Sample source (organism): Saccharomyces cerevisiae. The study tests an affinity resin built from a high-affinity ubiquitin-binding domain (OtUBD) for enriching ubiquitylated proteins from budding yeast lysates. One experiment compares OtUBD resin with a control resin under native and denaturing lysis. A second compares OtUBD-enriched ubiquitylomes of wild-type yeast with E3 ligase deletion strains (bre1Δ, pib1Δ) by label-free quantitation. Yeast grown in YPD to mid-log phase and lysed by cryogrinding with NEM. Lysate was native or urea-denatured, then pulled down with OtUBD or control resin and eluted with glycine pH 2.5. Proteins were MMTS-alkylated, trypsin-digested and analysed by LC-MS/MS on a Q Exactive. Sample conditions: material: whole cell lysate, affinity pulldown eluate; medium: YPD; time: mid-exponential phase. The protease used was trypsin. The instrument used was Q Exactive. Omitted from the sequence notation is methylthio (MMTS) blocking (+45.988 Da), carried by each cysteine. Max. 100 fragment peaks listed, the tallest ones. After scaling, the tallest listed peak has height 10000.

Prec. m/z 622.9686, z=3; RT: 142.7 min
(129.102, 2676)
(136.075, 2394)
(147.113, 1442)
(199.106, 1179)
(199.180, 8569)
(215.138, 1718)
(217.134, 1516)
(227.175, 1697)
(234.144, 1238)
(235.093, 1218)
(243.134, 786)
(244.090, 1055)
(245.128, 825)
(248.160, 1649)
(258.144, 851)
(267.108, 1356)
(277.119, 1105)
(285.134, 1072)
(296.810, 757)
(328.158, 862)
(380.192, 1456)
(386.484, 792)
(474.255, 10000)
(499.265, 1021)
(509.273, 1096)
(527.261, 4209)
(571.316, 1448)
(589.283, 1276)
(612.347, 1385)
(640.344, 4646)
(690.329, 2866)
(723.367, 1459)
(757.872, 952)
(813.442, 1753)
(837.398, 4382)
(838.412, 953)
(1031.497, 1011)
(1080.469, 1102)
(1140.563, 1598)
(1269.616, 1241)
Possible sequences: {"HELFIFGGEFTDPETK": "very high, 99%"}
Calculated mass: 1865.8836 Da
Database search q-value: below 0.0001
From protein: Kelch repeat-containing protein 3 (KEL3, Q08979)
Ions assigned: 129.102 y1-H2O | 147.113 y1 | 215.138 int. EL-CO | 243.134 int. EL | 244.090 int. GGE | 248.160 y2 | 267.108 b2 | 277.119 int. EF | 380.192 b3 | 474.255 y4 | 499.265 a4 | 527.261 b4 | 589.283 y5 | 612.347 a5 | 640.344 b5 | 690.329 y6 | 837.398 y7